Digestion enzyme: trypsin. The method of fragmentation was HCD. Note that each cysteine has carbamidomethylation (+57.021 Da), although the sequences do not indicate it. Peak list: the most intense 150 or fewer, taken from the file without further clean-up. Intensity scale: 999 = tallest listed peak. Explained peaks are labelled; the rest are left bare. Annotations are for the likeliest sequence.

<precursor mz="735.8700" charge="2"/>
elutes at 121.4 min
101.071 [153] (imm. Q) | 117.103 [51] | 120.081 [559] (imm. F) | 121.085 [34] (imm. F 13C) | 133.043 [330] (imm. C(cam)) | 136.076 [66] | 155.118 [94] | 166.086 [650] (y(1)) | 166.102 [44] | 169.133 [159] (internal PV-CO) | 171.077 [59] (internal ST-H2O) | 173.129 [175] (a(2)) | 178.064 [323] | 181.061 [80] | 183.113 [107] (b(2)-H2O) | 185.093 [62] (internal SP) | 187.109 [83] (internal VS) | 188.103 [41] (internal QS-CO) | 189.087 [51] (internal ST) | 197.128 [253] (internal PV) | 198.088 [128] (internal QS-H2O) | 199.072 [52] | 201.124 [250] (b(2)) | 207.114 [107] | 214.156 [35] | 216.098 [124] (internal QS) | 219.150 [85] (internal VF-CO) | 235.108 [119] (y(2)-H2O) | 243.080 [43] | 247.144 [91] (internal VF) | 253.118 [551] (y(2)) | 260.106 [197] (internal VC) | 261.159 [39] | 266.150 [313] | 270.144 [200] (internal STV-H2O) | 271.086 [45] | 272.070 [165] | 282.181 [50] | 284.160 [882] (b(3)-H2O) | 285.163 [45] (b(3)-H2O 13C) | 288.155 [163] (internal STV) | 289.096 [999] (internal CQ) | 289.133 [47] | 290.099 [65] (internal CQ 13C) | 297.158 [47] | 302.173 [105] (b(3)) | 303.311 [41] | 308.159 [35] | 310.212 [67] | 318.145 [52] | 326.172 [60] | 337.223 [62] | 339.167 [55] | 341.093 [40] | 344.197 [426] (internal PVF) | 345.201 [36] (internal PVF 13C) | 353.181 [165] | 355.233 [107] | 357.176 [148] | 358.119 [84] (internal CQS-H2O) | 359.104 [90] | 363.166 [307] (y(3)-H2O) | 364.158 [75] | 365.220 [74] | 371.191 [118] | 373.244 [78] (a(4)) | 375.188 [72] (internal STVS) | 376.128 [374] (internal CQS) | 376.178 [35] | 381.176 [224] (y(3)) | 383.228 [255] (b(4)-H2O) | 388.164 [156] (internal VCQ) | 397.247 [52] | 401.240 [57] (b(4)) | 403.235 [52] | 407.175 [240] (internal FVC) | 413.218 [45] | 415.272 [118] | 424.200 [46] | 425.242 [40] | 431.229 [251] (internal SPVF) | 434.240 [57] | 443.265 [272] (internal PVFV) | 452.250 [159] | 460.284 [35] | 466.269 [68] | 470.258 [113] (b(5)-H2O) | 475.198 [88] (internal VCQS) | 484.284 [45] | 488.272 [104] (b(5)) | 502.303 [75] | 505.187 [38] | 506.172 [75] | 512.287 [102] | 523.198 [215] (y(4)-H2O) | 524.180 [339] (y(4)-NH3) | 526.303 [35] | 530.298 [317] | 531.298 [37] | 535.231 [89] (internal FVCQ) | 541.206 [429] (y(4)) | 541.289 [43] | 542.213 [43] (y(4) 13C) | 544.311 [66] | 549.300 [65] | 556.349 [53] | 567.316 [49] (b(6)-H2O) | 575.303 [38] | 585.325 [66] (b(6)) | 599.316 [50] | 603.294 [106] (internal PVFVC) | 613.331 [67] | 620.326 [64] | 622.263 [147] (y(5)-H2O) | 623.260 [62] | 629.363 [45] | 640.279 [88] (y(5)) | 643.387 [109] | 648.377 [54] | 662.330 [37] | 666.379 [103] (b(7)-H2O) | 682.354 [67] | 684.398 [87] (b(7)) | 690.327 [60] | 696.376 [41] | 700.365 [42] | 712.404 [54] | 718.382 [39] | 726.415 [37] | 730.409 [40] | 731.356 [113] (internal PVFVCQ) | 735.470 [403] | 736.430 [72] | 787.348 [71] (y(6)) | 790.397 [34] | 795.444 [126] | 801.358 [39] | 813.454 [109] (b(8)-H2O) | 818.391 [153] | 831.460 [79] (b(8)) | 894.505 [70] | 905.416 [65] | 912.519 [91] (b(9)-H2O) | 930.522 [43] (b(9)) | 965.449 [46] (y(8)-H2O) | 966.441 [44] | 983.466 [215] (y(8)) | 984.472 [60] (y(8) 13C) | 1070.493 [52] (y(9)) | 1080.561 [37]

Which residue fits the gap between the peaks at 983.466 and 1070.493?
The observed gap, 87.027, agrees with the residue mass of serine (S), 87.032.

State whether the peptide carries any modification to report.
No modification to report.

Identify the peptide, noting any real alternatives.
LSTVSPVFVCQSF
Estimated confidence: high
Competing matches: none close

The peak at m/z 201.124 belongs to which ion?
m/z: 201.124 | Ion: b(2) | Description: the first 2 residues (LS), charge 1+

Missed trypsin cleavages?
Missed sites: 0.